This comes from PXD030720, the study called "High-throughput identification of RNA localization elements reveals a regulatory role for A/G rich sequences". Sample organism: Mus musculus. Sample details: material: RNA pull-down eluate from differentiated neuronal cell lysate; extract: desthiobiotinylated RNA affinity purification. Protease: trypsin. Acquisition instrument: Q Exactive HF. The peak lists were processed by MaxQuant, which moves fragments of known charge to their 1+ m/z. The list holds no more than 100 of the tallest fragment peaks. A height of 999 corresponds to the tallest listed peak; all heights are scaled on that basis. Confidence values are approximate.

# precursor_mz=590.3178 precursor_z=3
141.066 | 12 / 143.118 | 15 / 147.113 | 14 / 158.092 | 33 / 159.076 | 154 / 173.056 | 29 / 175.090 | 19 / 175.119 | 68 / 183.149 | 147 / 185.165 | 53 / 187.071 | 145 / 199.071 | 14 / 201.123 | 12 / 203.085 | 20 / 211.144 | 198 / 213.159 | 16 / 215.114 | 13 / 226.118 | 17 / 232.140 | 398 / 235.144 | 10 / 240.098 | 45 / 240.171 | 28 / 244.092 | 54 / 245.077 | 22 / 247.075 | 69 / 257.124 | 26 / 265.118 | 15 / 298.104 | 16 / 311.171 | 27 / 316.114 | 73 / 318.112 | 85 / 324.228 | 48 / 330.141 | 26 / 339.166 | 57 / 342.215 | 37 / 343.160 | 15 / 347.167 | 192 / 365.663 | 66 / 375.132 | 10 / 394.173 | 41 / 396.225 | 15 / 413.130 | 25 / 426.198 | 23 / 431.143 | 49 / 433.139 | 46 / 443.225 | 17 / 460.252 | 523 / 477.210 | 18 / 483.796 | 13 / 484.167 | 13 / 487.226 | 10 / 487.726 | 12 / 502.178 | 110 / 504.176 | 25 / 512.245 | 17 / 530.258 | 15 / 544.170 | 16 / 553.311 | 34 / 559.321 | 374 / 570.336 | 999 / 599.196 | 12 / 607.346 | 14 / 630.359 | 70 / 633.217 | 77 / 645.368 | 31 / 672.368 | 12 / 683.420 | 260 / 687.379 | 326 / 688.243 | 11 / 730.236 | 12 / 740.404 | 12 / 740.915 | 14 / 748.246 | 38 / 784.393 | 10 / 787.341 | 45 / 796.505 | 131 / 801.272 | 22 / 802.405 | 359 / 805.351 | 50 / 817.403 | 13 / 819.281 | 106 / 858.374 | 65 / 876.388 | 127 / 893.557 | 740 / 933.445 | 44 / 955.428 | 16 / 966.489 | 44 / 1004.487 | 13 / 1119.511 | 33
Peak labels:
y1-NH3	158.092
y1	175.119
int GAP	226.118
b2-NH3	240.098
b2	257.124
int PLL	324.228
b3-NH3	339.166
y6++	342.215
int LPQG	396.225
b4-NH3	426.198
b4	443.225
b5-H2O	512.245
b5	530.258
y5-NH3	553.311
y5	570.336
y6	683.420
b8-H2O	787.341
y7	796.505
b8	805.351
b9-H2O	858.374
b9	876.388
y8	893.557
b10-H2O	955.428
ID: QQVSSMSGAPLLPQGLR, firm
PTMs: none
Formula: C75H129N23O24S
Calculated monoisotopic mass: 1767.9302 Da
Precursor error: +0.8 ppm
From protein: Microtubule-associated protein tau (Mapt, P10637)
Location: 131-147
Species: Mus musculus
Precursor neutral mass: 1767.932 Da
Order not fixed by the main ion series: V3-S4, M6-G8, P13-L16